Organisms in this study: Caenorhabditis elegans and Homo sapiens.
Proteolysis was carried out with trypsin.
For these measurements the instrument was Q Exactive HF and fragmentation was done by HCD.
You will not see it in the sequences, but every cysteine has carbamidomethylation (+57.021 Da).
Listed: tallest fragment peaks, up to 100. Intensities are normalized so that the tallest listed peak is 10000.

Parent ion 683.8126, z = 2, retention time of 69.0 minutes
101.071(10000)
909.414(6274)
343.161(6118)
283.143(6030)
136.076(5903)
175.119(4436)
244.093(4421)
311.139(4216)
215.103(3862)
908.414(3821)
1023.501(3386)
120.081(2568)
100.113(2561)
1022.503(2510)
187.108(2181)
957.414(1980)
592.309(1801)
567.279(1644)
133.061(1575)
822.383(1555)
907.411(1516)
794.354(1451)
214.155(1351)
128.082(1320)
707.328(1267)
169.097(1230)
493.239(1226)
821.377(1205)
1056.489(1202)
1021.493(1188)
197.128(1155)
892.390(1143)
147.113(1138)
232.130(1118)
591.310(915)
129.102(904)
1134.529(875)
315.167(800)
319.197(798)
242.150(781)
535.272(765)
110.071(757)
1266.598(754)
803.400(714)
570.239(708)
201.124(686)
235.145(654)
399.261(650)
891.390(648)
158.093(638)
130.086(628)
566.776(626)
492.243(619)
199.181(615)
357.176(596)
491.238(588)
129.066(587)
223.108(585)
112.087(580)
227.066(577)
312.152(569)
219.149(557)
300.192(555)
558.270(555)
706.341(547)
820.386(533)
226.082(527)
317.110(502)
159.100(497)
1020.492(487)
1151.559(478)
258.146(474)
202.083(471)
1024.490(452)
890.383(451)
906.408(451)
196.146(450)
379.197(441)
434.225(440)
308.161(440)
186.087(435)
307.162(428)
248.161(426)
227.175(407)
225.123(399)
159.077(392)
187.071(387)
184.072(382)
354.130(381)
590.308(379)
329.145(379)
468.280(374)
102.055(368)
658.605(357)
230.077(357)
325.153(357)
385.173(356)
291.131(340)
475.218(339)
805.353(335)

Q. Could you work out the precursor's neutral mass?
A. Mass (neutral) 1365.611 Da, computed as (m/z − 1.00728) × 2.

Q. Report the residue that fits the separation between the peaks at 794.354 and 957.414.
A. Observed 163.060, residue mass 163.063, matched to tyrosine (Y).

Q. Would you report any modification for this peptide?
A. Nope.

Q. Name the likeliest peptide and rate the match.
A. YFVYSGDTDATK
Confidence: confident, 99%
Also possible: nothing close

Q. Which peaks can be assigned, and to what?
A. 283.14: a2 | 136.08: imm(Y) | 311.14: b2 | 120.08: imm(F) | 957.41: y9 | 794.35: y8 | 707.33: y7 | 1056.49: y10 | 147.11: y1 | 129.10: y1-18 | 319.20: y3 | 535.27: y5 | 130.09: y1-17 | 434.23: y4 | 248.16: y2

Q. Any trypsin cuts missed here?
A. None present.

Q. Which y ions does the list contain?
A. y1, y2, y3, y4, y5, y7, y8, y9 and y10.

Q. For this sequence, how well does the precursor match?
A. Taking 683.8117 as the calculated m/z, the error equals +1.3 ppm.